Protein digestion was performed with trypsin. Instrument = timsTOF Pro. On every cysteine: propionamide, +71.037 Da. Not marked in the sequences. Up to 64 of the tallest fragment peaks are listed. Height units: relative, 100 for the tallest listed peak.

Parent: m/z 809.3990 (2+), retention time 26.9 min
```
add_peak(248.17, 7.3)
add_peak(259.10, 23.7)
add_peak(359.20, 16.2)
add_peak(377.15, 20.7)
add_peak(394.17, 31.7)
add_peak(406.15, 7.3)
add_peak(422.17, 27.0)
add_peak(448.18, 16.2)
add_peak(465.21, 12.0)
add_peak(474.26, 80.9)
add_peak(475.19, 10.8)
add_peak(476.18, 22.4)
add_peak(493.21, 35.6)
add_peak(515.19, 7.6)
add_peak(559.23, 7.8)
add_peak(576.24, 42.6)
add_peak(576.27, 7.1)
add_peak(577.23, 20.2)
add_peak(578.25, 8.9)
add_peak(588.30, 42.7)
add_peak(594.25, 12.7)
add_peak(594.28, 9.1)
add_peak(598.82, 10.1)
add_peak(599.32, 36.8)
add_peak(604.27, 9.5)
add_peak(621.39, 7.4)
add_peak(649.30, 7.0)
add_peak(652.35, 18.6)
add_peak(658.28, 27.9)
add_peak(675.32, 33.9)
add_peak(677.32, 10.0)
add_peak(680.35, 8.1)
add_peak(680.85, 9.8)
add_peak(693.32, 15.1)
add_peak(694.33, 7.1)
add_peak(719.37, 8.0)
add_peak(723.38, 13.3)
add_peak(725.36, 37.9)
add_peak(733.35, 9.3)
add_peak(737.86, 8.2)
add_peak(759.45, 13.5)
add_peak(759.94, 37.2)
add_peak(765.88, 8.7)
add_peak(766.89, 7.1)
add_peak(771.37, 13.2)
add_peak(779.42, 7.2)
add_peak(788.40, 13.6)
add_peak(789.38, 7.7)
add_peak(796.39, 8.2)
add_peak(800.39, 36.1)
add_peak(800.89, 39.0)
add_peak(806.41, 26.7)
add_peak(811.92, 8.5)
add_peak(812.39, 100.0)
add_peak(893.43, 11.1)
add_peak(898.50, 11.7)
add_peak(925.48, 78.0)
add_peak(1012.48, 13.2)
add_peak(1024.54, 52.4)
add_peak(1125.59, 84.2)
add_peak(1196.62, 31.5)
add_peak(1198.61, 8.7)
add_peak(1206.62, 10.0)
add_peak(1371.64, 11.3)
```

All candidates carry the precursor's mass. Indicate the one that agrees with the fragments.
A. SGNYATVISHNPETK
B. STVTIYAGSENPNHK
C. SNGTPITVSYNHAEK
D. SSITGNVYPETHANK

SGNYATVISHNPETK, labeled A.

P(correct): 99%
Identified fragments: {"812.39": "y7", "1125.59": "y10", "474.26": "y4", "925.48": "y8", "1024.54": "y9", "588.30": "y5", "576.24": "b6-H2O", "800.89": "parent-NH3^2", "725.36": "y6", "800.39": "parent-H2O^2", "493.21": "b5", "675.32": "b7-H2O", "394.17": "a4", "1196.62": "y11", "422.17": "b4", "806.41": "b8", "259.10": "b3", "476.18": "b5-NH3", "577.23": "b6-NH3", "359.20": "y3-H2O", "693.32": "b7", "788.40": "b8-H2O", "1012.48": "b10-H2O", "594.25": "b6", "465.21": "a5", "893.43": "b9", "475.19": "b5-H2O", "598.82": "y11^2", "677.32": "b13-NH3^2", "680.85": "y12^2 isotope", "765.88": "y14^2", "680.35": "y12^2", "789.38": "b8-NH3"}